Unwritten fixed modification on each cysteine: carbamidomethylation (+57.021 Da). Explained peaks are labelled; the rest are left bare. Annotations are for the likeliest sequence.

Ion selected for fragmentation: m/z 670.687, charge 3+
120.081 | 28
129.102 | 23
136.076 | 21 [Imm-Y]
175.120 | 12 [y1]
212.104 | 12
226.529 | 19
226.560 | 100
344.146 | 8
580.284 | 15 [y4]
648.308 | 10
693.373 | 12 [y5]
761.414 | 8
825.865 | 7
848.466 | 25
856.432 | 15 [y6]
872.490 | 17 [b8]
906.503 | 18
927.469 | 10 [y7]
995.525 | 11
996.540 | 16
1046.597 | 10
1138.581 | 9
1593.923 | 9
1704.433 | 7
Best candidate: KVAMSLLEPNAYINYQR 90%
Modified residues: none; Calculated monoisotopic mass: 2009.0404 Da; Intensity explained: 24%; Protein match: Aconitate hydratase, mitochondrial (FOMPIDRAFT_1051810, S8FI30); Residues: 13-29; Measured neutral mass: 2009.039 Da; Order not shown by the fragments: K1-E8, P9-N10, N14-Q16

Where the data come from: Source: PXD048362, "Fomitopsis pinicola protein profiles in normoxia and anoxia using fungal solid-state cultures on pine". Species sampled: Fomitopsis pinicola. Protein digestion was performed with trypsin. The measurements were made on Orbitrap Exploris 480.